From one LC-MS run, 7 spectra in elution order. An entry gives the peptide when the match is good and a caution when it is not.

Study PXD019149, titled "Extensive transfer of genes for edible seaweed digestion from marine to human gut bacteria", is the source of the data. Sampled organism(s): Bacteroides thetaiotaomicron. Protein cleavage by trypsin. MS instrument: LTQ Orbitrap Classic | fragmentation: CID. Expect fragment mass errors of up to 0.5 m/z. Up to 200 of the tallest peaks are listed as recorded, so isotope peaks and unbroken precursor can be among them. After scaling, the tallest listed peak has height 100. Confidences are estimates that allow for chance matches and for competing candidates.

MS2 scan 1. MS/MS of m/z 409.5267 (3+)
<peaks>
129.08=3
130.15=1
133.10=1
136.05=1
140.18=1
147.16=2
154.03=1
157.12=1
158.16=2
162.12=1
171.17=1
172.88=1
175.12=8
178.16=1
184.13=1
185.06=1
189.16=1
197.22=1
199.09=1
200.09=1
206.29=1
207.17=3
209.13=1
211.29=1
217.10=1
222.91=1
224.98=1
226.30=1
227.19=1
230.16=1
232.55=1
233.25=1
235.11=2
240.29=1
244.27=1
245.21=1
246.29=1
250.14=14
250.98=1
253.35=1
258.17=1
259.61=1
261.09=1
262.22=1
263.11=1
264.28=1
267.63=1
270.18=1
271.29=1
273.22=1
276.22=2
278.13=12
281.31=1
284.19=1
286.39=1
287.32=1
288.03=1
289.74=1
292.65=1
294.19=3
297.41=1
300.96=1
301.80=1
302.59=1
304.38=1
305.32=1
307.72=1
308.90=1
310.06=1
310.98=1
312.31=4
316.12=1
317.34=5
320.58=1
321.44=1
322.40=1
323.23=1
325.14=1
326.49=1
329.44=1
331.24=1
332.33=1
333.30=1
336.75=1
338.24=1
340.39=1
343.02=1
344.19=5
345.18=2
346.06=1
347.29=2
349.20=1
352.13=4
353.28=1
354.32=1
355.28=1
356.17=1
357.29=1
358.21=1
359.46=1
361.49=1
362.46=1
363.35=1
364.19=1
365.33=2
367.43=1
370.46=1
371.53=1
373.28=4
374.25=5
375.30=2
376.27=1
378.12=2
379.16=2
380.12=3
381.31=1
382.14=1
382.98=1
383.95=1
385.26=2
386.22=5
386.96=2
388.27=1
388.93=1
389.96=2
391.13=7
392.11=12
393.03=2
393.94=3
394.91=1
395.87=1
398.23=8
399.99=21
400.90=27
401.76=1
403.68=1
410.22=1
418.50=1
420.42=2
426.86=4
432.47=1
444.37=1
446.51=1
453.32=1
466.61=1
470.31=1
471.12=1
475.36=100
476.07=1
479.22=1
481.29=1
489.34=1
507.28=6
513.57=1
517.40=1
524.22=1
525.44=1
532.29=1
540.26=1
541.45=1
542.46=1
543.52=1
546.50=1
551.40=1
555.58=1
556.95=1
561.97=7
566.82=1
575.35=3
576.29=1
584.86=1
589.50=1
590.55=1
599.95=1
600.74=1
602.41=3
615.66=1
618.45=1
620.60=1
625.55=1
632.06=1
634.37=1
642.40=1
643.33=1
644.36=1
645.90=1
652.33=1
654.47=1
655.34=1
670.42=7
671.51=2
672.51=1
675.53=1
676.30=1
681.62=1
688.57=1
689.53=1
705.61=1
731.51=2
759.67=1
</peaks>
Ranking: unidentified

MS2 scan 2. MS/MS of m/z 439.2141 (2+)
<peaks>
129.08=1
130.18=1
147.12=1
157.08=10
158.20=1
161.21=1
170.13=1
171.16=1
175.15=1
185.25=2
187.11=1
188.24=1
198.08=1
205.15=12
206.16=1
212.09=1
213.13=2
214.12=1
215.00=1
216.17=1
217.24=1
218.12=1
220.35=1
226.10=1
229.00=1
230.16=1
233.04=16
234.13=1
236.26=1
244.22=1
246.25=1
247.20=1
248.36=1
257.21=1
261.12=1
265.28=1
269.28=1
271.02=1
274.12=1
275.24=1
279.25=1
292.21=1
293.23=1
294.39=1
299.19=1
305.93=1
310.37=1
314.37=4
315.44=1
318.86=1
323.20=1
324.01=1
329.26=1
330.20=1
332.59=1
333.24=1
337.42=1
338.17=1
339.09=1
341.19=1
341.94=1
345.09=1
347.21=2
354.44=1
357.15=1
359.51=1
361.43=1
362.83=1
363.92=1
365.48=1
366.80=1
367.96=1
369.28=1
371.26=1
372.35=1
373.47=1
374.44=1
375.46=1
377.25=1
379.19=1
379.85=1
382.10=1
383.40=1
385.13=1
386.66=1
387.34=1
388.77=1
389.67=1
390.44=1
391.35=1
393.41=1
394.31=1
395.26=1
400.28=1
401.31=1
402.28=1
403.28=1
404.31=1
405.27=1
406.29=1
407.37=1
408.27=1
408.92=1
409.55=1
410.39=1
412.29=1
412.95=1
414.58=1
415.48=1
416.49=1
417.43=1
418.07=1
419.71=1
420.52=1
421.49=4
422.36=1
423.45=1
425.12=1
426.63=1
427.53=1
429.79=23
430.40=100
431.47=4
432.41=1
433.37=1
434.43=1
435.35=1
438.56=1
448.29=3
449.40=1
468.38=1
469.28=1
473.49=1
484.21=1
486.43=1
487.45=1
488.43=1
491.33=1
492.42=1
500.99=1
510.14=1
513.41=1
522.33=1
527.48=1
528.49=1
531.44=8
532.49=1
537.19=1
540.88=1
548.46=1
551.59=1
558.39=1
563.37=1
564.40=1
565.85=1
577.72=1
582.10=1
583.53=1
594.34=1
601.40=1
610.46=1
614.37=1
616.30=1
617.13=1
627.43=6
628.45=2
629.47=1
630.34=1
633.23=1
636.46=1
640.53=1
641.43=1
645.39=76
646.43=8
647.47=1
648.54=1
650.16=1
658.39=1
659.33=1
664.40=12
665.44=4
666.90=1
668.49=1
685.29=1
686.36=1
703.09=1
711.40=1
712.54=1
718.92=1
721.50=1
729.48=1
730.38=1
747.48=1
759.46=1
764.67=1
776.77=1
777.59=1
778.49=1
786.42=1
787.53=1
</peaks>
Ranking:
1) TMNTPSAR (good)
PTMs: none
Taxon: Bacteroides thetaiotaomicron
Marked peaks:
- y1-H2O+, 157.08
- a2+, 205.15
- b2+, 233.04
- y6-H2O++, 314.37
- b4+, 448.29
- b4+ M+1, 449.40
- y5+, 531.44
- y5+ M+1, 532.49
- y6-H2O+, 627.43
- y6+, 645.39
- y6+ M+1, 646.43

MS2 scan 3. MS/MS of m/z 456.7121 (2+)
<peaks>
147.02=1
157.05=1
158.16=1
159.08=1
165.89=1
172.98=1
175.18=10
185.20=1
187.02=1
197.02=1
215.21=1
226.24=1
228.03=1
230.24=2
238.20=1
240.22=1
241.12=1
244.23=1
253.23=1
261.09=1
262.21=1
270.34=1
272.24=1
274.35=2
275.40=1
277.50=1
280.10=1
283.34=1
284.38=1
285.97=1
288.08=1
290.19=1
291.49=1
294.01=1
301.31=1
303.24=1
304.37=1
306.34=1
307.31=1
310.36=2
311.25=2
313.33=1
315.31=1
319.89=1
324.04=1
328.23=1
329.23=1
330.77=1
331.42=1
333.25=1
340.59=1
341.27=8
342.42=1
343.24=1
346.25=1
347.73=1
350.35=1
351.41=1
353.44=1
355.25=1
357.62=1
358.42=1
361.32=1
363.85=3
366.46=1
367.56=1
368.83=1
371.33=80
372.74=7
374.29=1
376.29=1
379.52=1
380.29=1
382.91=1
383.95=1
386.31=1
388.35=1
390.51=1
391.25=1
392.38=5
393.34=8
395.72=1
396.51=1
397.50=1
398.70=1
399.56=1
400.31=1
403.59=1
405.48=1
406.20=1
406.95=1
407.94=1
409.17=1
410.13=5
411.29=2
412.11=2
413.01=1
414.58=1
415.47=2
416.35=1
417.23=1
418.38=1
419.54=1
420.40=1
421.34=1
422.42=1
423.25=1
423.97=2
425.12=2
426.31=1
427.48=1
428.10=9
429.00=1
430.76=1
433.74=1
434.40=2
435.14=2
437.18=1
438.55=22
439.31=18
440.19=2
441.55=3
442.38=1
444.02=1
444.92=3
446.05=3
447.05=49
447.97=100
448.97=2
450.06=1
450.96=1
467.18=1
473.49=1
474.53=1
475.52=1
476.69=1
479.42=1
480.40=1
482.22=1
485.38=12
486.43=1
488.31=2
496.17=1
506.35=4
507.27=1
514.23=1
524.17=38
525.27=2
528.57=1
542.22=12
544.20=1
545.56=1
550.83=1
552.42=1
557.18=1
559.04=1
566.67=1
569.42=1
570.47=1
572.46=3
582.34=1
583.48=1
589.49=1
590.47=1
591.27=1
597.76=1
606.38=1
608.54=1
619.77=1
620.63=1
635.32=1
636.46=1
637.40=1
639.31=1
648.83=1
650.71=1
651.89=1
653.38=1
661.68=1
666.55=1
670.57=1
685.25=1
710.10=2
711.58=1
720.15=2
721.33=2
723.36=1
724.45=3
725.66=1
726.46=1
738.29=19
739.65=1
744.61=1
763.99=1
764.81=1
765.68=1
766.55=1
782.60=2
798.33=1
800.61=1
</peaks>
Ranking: none found

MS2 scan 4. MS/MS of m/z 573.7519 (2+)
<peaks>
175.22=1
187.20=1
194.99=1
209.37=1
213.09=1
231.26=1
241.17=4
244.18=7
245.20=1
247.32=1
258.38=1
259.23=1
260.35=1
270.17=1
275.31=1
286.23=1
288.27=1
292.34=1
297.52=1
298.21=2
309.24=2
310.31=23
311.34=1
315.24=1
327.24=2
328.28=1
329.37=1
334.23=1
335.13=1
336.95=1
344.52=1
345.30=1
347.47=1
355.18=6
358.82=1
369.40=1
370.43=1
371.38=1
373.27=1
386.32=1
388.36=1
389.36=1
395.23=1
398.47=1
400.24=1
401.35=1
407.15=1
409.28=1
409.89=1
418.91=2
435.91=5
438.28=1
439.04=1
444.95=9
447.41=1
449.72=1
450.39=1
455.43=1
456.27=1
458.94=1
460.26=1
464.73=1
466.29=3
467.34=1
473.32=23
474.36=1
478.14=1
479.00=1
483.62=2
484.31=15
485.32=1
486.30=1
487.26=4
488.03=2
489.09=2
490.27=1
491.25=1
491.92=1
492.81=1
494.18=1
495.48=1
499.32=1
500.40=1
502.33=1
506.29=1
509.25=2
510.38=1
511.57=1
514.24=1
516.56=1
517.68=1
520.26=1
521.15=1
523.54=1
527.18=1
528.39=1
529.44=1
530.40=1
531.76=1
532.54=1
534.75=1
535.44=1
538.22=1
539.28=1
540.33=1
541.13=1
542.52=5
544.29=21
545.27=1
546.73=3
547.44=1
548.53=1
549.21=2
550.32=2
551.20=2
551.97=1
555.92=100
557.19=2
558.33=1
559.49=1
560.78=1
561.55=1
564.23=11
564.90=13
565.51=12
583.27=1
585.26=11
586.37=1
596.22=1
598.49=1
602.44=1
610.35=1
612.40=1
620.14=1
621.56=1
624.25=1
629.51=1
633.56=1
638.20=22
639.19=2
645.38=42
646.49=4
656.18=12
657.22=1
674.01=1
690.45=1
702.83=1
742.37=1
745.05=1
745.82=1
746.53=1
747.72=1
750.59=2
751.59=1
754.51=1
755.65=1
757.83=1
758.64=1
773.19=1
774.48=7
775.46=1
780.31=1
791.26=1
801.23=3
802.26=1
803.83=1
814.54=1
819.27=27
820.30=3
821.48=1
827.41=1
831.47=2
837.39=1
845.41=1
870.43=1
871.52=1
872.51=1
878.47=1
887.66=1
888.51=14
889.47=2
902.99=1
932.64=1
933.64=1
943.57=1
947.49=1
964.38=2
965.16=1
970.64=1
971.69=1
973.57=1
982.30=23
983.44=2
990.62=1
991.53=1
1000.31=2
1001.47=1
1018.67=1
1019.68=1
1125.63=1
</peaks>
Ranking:
1) EEGGETAYYK (firm)
PTMs: none
Marked peaks:
- b2-H2O+, 241.17
- y2+, 310.31
- b4-H2O+, 355.18
- y8-H2O++, 435.91
- y8++, 444.95
- y3+, 473.32
- y3+ M+1, 474.36
- b5-H2O+, 484.31
- b5-H2O+ M+1, 485.32
- y4+, 544.29
- y4+ M+1, 545.27
- parent-H2O++, 564.90
- b6-H2O+, 585.26
- b6-H2O+ M+1, 586.37
- y5+, 645.38
- y5+ M+1, 646.49
- b7-H2O+, 656.18
- b7-H2O+ M+1, 657.22
- y6+, 774.48
- y6+ M+1, 775.46
- b8-H2O+, 819.27
- b8-H2O+ M+1, 820.30
- y7+, 831.47
- y8+, 888.51
- y8+ M+1, 889.47

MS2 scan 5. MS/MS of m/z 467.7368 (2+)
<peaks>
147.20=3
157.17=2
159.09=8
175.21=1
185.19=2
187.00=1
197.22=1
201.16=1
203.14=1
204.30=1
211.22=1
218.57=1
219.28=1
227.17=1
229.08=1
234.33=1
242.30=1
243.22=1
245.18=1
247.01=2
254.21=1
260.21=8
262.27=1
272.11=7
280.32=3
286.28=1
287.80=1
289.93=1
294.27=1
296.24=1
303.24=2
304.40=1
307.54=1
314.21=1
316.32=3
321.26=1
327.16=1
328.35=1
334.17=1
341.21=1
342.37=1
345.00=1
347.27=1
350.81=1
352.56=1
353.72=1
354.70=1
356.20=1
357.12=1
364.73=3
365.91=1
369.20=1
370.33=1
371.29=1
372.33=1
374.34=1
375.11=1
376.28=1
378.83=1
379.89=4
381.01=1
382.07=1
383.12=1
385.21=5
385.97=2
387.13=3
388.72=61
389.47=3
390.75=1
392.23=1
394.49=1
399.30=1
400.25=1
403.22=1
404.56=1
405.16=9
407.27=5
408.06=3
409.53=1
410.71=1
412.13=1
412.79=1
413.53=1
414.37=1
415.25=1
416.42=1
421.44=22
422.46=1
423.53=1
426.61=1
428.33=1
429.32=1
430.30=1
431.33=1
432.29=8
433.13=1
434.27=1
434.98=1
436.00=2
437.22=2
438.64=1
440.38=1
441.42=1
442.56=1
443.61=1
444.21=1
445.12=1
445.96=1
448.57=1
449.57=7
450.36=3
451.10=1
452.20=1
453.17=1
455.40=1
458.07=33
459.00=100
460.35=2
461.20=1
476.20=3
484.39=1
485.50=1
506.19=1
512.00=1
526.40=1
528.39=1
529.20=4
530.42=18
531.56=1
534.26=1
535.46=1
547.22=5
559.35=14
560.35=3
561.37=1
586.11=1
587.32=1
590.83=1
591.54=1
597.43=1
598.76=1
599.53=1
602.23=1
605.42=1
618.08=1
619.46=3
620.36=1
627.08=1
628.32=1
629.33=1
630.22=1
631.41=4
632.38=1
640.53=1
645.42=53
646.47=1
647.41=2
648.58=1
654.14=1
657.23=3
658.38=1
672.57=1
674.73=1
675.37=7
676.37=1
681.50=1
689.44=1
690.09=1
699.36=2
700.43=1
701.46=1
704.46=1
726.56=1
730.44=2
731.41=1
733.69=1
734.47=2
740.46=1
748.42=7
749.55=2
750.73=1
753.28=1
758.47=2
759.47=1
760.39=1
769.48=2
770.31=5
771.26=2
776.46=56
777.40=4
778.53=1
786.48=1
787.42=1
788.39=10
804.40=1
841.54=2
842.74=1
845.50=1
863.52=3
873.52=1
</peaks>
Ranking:
1) ASMDAAQLK (firm)
PTMs: none
Marked peaks:
- y1+, 147.20
- b2+, 159.09
- y2+, 260.21
- b3-H2O+, 272.11
- b4-H2O+, 387.13
- y7++, 388.72
- b4+, 405.16
- y8++, 432.29
- parent-H2O++, 459.00
- b5+, 476.20
- b6-H2O+, 529.20
- y5+, 530.42
- y5+ M+1, 531.56
- b6+, 547.22
- y6+, 645.42
- y6+ M+1, 646.47
- b7-H2O+, 657.23
- b7-H2O+ M+1, 658.38
- b7+, 675.37
- b7+ M+1, 676.37
- b8-H2O+, 770.31
- b8-H2O+ M+1, 771.26
- y7+, 776.46
- y7+ M+1, 777.40
- b8+, 788.39
- y8+, 863.52

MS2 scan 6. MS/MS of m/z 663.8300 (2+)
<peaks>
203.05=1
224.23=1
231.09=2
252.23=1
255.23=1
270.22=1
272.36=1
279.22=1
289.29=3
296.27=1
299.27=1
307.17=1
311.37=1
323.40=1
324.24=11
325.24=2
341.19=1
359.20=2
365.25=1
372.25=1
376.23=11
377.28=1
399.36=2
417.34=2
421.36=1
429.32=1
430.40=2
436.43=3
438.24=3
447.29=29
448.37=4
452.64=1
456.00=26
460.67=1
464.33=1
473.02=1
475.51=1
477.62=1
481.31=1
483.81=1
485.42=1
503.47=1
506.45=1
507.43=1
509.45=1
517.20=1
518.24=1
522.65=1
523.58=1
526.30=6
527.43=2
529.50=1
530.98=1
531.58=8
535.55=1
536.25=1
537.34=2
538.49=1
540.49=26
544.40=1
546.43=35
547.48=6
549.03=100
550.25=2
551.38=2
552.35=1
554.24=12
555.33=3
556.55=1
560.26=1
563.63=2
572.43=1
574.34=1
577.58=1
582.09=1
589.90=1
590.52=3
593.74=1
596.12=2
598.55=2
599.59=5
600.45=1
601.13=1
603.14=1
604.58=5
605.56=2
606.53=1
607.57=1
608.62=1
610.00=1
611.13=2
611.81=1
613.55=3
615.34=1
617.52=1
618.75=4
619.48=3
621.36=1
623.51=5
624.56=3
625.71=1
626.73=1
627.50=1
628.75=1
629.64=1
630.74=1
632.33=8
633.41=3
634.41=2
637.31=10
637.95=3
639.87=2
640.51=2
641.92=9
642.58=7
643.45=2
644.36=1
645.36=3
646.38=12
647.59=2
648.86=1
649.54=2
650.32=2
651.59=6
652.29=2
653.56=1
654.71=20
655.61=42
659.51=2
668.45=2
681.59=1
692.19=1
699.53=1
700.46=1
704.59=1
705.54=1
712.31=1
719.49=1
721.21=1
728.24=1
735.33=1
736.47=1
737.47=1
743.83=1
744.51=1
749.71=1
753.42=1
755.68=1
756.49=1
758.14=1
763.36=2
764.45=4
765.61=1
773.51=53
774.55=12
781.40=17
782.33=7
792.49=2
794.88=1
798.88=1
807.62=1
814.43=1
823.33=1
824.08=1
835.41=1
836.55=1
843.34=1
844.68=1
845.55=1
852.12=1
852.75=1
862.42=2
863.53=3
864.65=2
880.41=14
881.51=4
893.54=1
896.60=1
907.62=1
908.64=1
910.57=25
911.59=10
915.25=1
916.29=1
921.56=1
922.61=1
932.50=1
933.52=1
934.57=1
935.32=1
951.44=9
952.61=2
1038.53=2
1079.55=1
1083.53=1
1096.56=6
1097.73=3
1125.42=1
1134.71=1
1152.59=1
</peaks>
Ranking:
1) TEWHNIVASNR (firm)
PTMs: none
Taxon: Bacteroides thetaiotaomicron
Marked peaks:
- b2+, 231.09
- y2+, 289.29
- y3+, 376.23
- y3+ M+1, 377.28
- b3+, 417.34
- y4+, 447.29
- y4+ M+1, 448.37
- y8++, 456.00
- a4+, 526.30
- y5+, 546.43
- y5+ M+1, 547.48
- y9++, 549.03
- b4+, 554.24
- b4+ M+1, 555.33
- parent-H2O++, 654.71
- b6-NH3+, 764.45
- b6-NH3+ M+1, 765.61
- y7+, 773.51
- y7+ M+1, 774.55
- b6+, 781.40
- b6+ M+1, 782.33
- b7-NH3+, 863.53
- b7-NH3+ M+1, 864.65
- b7+, 880.41
- b7+ M+1, 881.51
- y8+, 910.57
- y8+ M+1, 911.59
- b8+, 951.44
- b8+ M+1, 952.61
- b9+, 1038.53
- y9+, 1096.56
- y9+ M+1, 1097.73

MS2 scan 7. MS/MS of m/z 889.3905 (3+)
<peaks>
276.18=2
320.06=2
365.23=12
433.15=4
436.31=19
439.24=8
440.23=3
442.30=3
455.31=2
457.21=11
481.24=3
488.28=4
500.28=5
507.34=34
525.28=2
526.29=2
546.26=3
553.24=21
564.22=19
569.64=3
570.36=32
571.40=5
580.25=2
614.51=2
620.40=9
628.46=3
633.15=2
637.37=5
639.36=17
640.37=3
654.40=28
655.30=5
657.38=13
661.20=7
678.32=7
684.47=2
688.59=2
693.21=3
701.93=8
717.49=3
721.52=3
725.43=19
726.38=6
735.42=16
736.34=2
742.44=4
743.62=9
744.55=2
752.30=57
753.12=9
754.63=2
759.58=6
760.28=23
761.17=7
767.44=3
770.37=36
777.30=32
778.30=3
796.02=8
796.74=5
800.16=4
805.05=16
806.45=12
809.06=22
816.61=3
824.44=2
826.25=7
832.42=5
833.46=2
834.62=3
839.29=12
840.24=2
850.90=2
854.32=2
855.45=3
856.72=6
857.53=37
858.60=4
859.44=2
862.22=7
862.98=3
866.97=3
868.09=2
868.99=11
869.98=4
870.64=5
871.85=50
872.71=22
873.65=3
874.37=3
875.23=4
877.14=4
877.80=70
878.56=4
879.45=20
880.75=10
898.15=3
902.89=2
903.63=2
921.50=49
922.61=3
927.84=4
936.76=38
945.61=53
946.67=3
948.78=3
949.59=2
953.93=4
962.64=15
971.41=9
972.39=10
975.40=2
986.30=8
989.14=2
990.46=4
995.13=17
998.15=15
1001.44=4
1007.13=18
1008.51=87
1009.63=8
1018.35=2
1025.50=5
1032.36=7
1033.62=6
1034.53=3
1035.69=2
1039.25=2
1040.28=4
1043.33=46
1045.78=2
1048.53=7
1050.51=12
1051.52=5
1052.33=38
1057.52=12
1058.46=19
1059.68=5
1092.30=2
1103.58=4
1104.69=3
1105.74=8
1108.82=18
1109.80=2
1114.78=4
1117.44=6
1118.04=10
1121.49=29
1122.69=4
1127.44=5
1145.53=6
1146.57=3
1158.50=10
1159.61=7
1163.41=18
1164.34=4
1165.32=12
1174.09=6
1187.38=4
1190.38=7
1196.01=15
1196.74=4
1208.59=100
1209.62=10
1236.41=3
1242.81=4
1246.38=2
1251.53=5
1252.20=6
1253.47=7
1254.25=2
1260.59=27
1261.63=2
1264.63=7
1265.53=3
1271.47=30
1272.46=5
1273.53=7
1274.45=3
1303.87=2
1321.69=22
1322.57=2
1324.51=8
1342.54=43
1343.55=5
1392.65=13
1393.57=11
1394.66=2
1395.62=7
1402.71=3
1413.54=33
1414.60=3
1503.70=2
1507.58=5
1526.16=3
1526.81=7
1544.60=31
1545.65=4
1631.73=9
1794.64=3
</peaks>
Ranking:
1) GDM(ox)LMNVDGTLTENTGEFATNYEK (good)
2) GDMLM(ox)NVDGTLTENTGEFATNYEK (speculative)
The doubt is over which residue is modified.
PTMs: oxidation on M3
Taxon: Bacteroides thetaiotaomicron
Marked peaks for the first candidate:
- y2+, 276.18
- b4+, 433.15
- y3+, 439.24
- y4+, 553.24
- b5+, 564.22
- y5+, 654.40
- y5+ M+1, 655.30
- b6+, 678.32
- y6+, 725.43
- y6+ M+1, 726.38
- y13++, 752.30
- b7-NH3+, 760.28
- b7-NH3+ M+1, 761.17
- b7+, 777.30
- b7+ M+1, 778.30
- b15-H2O++, 796.02
- b15++, 805.05
- y14++, 809.06
- y17++, 945.61
- b18-H2O++, 962.64
- b18++, 971.41
- y18++, 995.13
- b19-H2O++, 998.15
- y8+, 1001.44
- b19++, 1007.13
- b10+, 1050.51
- b10+ M+1, 1051.52
- y19++, 1052.33
- b20++, 1057.52
- y9+, 1058.46
- b11+, 1163.41
- b11+ M+1, 1164.34
- y21-H2O++, 1165.32
- b22++, 1196.01
- b23++, 1260.59
- b12+, 1264.63
- b12+ M+1, 1265.53
- y12+, 1402.71
- y13+, 1503.70